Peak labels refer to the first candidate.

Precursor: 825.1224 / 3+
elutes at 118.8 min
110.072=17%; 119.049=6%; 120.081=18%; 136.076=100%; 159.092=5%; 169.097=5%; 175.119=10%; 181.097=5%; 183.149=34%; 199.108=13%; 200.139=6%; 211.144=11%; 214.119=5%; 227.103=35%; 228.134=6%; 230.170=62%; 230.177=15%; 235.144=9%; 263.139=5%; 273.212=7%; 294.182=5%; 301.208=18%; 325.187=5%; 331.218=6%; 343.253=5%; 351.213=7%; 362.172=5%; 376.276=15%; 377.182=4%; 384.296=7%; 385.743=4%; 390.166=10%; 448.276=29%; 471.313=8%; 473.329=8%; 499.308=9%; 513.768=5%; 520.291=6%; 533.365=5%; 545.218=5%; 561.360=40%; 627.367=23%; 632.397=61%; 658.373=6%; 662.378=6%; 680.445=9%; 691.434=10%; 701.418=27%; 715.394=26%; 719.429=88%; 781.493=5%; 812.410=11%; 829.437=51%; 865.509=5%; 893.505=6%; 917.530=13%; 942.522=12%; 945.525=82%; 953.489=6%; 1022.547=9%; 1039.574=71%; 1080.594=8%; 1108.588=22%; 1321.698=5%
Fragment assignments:
- 136.076: imm. Y
- 719.429: b5
- 945.525: b7
- 1039.574: y8
- 230.170: tag ion
- 632.397: b4
- 829.437: y6
- 561.360: b3
- 227.103: int(PE)
- 183.149: int(LP-CO)
- 448.276: b2
- 701.418: b5-H2O
- 715.394: y5
- 1108.588: b8
- 301.208: b1
- 120.081: imm. F
- 917.530: a7
- 199.108: int(PE-CO)
- 942.522: y7
- 812.410: y6-NH3
- 211.144: int(LP)
- 691.434: a5
- 390.166: int(PEY)
- 1022.547: y8-NH3
- 235.144: int(YV-CO)
- 1080.594: a8
- 273.212: a1
- 658.373: y4
- 228.134: int(NL)
- 520.291: y8++
- 200.139: int(NL-CO)
- 325.187: int(NLP)
- 533.365: a3
- 1321.698: b10
- 263.139: int(YV)
- 214.119: int(VN)
- 377.182: int(YVN)
Putative peptide: (tmt)-AFLASPEYVNLPINGNGK(tmt)Q(-nh3)
P(correct): 0.55
Also possible: (tmt)-AFLASPEYVNLPINGN(-nh3)GK(tmt)Q (confidence 0.10); other (confidence 0.35)
Observed mass: 2472.345 Da

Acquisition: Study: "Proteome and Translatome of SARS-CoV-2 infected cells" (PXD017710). Taxonomy: Homo sapiens. Conditions of this sample: run type: fraction series; material: cells; fraction: 7. Protease used: trypsin. How were the spectra acquired? On Q Exactive HF, using HCD.